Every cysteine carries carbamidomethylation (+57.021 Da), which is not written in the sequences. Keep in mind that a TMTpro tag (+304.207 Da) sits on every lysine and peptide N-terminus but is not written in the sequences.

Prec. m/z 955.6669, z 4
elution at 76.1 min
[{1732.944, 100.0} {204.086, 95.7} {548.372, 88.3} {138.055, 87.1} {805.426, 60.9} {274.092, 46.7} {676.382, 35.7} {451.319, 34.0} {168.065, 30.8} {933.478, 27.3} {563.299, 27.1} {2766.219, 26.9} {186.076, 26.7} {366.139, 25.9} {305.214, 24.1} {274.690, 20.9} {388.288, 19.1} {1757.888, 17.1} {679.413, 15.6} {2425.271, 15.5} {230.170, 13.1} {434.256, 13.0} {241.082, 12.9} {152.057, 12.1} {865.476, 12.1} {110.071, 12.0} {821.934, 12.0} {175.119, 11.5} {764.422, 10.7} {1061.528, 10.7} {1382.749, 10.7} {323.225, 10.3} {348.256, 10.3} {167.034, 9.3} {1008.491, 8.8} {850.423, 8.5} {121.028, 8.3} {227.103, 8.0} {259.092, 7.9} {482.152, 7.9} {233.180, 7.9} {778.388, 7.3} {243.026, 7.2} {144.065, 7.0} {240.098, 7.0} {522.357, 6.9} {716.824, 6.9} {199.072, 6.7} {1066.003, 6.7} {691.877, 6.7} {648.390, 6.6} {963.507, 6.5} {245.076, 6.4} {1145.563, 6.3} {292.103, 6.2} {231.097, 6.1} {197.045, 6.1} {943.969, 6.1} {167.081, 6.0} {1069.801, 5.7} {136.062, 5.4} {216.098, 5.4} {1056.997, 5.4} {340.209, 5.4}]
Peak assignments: 451.32 -> y1; 548.37 -> y2; 274.69 -> y2++; 679.41 -> y3; 340.21 -> y3++; 865.48 -> y5; 764.42 -> y8++; 821.93 -> y9++; 1757.89 -> y10; 943.97 -> y11++; 1008.49 -> y12++; 1066.00 -> y13++; 434.26 -> b1; 563.30 -> b2; 676.38 -> b3; 805.43 -> b4; 933.48 -> b5; 1057.00 -> y13-H2O++; 648.39 -> a3; 778.39 -> internal DDDK; 305.21 -> tag ion
Best match: EELEQQT[+79.9663]DGDCDEEDDDKDGEMPK - high
Mods: phosphorylation on T7
Elemental formula: C133[13C]21H243N32[15N]6O67PS2
Precursor error: -2.5 ppm
Share of listed intensity explained: 37%
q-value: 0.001
Residues the ladder does not order: Q6-C11, D17-D19, G20-E21

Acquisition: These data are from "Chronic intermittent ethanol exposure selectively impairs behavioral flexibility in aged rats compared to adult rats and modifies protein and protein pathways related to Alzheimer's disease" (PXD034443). Sampled organism(s): Rattus norvegicus. Experimental condition: material: hippocampus; time: aged (70 weeks old at start); extract: phosphopeptide enrichment; tmt mix: ethanol gavage and water gavage rats; fraction: 11. Protein cleavage by trypsin. Run on Q Exactive HF.